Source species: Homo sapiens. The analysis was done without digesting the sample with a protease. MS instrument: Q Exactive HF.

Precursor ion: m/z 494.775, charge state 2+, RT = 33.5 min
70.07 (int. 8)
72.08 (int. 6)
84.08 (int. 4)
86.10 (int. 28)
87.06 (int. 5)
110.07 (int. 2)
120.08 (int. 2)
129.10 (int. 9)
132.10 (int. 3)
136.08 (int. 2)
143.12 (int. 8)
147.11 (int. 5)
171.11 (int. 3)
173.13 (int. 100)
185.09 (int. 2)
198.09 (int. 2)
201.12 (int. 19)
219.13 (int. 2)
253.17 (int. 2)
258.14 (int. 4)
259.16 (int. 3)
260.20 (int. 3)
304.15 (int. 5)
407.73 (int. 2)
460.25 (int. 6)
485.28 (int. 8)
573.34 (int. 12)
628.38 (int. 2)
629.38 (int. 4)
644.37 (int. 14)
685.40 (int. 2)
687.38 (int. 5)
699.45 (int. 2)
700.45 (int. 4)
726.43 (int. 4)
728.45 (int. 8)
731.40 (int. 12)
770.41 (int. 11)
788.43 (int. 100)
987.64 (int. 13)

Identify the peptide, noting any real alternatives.
SLGSALRPST (confidence 99%)

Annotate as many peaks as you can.
  70.07 Imm-P
  86.10 Imm-L/I
  143.12 int. LG-CO
  171.11 int. LG
  173.13 a2
  185.09 int. PS
  201.12 b2
  258.14 b3
  304.15 y3
  460.25 y4
  573.34 y5
  644.37 y6
  685.40 b7
  731.40 y7
  770.41 y8-H2O
  788.43 y8